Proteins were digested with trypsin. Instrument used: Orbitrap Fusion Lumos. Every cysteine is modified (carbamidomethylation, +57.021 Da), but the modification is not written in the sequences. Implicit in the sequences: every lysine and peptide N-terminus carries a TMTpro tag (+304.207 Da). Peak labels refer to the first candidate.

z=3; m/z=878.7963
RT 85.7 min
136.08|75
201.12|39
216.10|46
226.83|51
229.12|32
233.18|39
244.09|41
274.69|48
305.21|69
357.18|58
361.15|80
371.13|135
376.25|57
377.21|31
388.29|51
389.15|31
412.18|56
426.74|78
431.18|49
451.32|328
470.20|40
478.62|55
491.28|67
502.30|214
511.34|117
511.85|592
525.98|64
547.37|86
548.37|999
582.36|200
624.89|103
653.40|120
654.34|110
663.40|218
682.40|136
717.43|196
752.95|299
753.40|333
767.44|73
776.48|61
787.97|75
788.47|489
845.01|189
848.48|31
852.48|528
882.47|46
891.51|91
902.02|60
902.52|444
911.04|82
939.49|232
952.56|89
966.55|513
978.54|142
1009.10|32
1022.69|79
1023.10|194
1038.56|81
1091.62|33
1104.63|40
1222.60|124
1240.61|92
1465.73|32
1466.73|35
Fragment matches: 451.32 (y1 +K); 582.36 (y2 +M); 653.40 (y3 +A); 767.44 (y4 +N); 882.47 (y5 +D); 939.49 (y6 +G); 1038.56 (y7 +V); 376.25 (b1 +A); 491.28 (b2 +D); 654.34 (b3 +Y); 753.40 (b4 +V); 852.48 (b5 +V); 1240.61 (b9); 1222.60 (b9-H2O); 1465.73 (b12-H2O); 389.15 (internal FN[-17.0265]GS); 136.08 (Imm-Y); 305.21 (cleaved tag); 1466.73 (b12-H2O 13C)
Assignment: ADYVVFN[-17.0265]GSVGSLVGDNAMK (0.70)